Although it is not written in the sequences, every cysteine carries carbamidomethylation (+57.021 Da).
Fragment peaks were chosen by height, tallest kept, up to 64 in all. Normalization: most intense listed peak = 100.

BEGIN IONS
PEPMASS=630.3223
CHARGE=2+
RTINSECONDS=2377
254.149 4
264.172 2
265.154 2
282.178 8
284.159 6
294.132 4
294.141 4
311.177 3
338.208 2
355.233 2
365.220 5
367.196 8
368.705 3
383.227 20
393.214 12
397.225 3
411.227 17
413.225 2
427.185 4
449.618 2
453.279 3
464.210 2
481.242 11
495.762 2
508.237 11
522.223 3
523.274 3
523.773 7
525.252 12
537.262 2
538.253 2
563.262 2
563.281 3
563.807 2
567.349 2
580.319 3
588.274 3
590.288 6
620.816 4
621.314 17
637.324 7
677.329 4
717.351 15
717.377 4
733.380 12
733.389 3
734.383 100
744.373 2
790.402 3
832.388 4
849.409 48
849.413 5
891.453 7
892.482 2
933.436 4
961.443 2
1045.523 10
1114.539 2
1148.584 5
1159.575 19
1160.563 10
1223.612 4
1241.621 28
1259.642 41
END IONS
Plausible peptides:
1) VN[Ammonia-loss]LTDPGVNGYK, 0.40
Peak labels: [(254.15, "internal PGV"), (282.18, "a3+"), (367.20, "y3+"), (383.23, "a4+"), (393.21, "b4-H2O+"), (411.23, "b4+"), (427.19, "internal N[Ammonia-loss]LTD"), (464.21, "y4-NH3+"), (481.24, "y4+"), (508.24, "b5-H2O+"), (523.27, "y10-H2O++"), (563.28, "y5-NH3+"), (580.32, "y5+"), (621.31, "p-H2O++"), (637.32, "y6+"), (717.35, "y7-NH3+"), (734.38, "y7+"), (832.39, "y8-NH3+"), (849.41, "y8+"), (933.44, "b10-NH3+"), (1045.52, "y10-H2O+"), (1160.56, "y11+")]

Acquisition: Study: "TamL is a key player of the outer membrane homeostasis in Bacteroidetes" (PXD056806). Sample species: Flavobacterium johnsoniae. Conditions of this sample: medium: CYE medium. Digestion of the proteins employed trypsin. MS/MS acquired on timsTOF Pro.